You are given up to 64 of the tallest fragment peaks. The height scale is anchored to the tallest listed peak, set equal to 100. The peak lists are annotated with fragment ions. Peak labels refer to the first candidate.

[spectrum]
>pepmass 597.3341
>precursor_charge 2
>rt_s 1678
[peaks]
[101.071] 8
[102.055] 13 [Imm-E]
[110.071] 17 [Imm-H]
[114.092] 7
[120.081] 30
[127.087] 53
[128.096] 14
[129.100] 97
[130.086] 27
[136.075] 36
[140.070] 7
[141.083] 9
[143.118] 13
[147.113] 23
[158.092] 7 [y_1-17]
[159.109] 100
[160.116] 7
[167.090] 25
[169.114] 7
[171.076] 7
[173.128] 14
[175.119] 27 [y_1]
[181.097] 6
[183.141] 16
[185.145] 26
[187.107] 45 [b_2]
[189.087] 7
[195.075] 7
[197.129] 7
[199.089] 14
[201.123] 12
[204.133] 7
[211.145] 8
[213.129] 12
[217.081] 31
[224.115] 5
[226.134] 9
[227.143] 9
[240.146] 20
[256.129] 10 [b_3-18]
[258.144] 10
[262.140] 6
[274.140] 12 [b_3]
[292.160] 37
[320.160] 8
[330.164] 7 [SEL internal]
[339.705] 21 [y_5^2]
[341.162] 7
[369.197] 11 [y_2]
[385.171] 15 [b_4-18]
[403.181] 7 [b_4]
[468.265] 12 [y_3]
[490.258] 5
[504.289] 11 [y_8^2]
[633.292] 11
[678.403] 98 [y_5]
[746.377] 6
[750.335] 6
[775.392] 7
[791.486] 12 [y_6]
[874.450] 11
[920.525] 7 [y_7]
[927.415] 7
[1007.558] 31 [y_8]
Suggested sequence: SVSELPIVH[Carbamidomethyl]R
Confidence: 0.90
Formula: C52H88N16O16

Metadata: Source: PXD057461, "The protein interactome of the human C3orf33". Organism of origin: Homo sapiens. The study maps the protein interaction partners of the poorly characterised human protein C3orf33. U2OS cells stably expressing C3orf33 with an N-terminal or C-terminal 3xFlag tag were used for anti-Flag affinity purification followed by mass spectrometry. Conditions of this sample: strain: U2OS; material: cells; genotype: stable expression of 3xFlag-tagged C3orf33; treatment: anti-Flag affinity purification; medium: DMEM high glucose with 10% FBS; extract: anti-Flag bead eluate (3xFlag peptide competition). Cleavage enzyme: trypsin. The mass spectrometer was Q Exactive.